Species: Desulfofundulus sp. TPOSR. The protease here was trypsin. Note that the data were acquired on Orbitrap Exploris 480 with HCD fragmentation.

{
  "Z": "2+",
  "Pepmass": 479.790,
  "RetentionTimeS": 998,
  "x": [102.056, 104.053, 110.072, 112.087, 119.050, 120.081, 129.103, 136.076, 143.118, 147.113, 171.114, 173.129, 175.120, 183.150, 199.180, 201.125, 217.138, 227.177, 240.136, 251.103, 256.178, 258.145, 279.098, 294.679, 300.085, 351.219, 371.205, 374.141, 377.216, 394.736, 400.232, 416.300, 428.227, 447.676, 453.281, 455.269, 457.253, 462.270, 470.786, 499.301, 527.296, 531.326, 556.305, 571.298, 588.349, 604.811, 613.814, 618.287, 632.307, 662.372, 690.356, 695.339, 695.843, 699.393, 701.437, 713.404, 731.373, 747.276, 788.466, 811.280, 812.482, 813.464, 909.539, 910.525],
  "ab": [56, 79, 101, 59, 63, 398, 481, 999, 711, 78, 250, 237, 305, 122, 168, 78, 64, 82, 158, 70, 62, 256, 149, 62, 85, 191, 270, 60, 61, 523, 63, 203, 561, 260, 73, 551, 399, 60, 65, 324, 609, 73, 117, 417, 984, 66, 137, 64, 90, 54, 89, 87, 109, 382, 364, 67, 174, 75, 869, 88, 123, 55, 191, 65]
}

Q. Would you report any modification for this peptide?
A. None.

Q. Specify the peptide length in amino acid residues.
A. 9 residues.

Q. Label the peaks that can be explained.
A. {"588.35": "y5", "788.47": "y7", "143.12": "a2", "394.74": "y7^2", "701.44": "y6", "175.12": "y1", "258.15": "b3", "171.11": "b2", "416.30": "y3", "351.22": "y6^2", "240.14": "b3-H2O", "531.33": "y4", "470.79": "parent-H2O^2", "294.68": "y5^2", "112.09": "immonium R-NH3"}

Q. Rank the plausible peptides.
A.
- GLSLGDKIR [99%]

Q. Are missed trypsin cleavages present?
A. 1, after K7.

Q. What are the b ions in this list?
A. b2 and b3.

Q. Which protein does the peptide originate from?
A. Helix-turn-helix domain-containing protein (GFC01_07655, A0A6N7IRN4, Desulfofundulus thermobenzoicus), residues 71 to 79; the same sequence is also encoded elsewhere (other genes: 1).